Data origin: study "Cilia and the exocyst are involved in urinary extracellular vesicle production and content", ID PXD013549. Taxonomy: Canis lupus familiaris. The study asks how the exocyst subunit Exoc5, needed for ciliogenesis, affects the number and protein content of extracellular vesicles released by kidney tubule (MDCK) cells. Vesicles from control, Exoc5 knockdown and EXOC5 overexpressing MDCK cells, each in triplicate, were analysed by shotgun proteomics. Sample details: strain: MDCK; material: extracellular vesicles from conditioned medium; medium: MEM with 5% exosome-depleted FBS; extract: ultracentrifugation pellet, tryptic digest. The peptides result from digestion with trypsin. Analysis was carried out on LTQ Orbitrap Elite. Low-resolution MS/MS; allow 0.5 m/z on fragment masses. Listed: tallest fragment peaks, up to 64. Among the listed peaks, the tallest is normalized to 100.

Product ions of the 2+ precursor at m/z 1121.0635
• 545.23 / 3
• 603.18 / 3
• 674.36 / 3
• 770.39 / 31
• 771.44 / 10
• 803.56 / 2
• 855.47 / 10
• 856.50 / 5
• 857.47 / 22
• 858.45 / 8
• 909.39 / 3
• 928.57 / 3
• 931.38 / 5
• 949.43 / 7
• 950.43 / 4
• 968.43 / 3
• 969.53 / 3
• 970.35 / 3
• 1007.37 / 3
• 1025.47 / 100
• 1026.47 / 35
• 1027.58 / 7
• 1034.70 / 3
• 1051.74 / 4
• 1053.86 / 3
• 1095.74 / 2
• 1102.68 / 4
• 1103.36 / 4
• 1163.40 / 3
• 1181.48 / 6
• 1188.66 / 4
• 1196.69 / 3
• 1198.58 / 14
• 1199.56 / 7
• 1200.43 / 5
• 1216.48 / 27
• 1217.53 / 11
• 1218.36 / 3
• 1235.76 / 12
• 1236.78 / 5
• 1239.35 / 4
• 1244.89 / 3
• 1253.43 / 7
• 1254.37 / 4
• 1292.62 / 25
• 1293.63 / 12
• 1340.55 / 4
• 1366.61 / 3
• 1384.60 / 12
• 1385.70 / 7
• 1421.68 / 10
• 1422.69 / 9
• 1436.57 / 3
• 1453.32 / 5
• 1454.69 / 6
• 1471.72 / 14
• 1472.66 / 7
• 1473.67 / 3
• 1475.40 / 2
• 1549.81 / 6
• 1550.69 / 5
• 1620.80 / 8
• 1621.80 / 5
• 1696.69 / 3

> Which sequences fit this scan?
GFESTVAQEGPIPASPGALQER [secure, 99%]

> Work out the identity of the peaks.
1025.47 y10, 1026.47 y10+i, 770.39 y7, 1216.48 b12, 1292.62 y13, 857.47 y8, 1198.58 b12-H2O, 1471.72 b15, 1235.76 y12, 1293.63 y13+i, 1384.60 b14, 1217.53 b12+i, 1421.68 y14, 771.44 y7+i, 1422.69 y14+i, 1620.80 y16, 858.45 y8+i, 949.43 b9, 1385.70 b14+i, 1472.66 b15+i, 1454.69 b15-NH3, 1549.81 y15, 931.38 b9-H2O, 1621.80 y16+i, 1236.78 y12+i, 1188.66 a12, 950.43 b9+i, 1103.36 b11, 1696.69 b18, 674.36 b7-H2O, 928.57 y9, 603.18 b6-H2O, 1366.61 b14-H2O, 545.23 y4

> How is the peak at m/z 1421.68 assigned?
m/z: 1421.68 | Ion: y14 | Description: the last 14 residues (EGPIPASPGALQER), charge 1+